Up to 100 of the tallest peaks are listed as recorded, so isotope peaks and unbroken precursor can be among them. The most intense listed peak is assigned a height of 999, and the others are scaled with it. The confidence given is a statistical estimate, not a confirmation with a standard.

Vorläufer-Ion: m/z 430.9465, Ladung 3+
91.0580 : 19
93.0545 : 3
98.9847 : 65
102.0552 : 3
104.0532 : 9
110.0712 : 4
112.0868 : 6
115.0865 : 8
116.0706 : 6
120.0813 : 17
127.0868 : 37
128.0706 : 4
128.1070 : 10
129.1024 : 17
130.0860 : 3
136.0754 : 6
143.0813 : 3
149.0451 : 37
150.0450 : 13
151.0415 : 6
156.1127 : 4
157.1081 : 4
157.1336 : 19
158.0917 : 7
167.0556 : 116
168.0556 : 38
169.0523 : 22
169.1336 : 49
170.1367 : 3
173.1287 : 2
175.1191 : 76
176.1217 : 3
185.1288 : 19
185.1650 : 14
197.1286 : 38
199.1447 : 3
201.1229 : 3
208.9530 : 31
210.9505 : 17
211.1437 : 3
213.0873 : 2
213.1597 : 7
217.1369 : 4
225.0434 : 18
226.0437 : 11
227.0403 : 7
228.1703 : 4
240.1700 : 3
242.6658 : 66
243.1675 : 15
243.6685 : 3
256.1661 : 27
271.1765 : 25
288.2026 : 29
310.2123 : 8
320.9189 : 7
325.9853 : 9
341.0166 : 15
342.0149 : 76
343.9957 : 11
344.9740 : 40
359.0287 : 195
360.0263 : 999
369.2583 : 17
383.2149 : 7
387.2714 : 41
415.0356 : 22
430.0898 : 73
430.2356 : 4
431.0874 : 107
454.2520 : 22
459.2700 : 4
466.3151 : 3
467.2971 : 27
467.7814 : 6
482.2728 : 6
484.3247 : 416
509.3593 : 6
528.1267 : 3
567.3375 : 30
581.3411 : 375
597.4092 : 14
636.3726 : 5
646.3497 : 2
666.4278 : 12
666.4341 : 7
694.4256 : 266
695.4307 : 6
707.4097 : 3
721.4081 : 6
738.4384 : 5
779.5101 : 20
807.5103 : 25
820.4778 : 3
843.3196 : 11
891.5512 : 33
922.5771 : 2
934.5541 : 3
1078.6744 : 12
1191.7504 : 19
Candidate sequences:
1. VIRPDILPVIR (high)
Elemental formula: C60H107N17O14
Explained intensity: 41%
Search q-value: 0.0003
Source protein: Probable protein kinase UbiB (ubiB, A0A7H8UAP5)
Order not fixed by the main ion series: none
Peak annotations:
* 175.12 = y(1)+
* 288.20 = y(2)+
* 387.27 = y(3)+
* 484.32 = y(4)+
* 242.67 = y(4)++
* 597.41 = y(5)+
* 922.58 = y(8)+
* 1078.67 = y(9)+
* 1191.75 = y(10)+
* 213.16 = b(2)+
* 369.26 = b(3)+
* 466.32 = b(4)+
* 581.34 = b(5)+
* 694.43 = b(6)+
* 807.51 = b(7)+
* 157.11 = y(1)-H2O+
* 158.09 = y(1)-NH3+
* 271.18 = y(2)-NH3+
* 467.30 = y(4)-NH3+
* 185.17 = a(2)+
* 666.43 = a(6)+
* 779.51 = a(7)+
* 169.13 = int. PV-CO
* 197.13 = int. PV
* 211.14 = int. LP
* 213.09 = int. PD
* 310.21 = int. LPV
* 482.27 = int. IRPD
* 112.09 = immonium R-NH3
* 170.14 = int. PV-CO isotope
* 176.12 = y(1)+ isotope
* 243.17 = y(4)++ isotope
* 243.67 = y(4)++ 2nd isotope
* 695.43 = b(6)+ isotope

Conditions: Source organism: Enterobacter cloacae. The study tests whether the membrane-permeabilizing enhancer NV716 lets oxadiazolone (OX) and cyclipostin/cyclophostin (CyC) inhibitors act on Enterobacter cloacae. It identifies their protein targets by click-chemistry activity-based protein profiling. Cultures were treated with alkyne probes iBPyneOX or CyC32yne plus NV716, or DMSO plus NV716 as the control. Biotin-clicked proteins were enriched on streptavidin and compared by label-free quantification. The digesting enzyme was trypsin. Instrument of acquisition: Q Exactive Plus. Where isotope peaks gave a fragment's charge, it was converted to its singly charged m/z.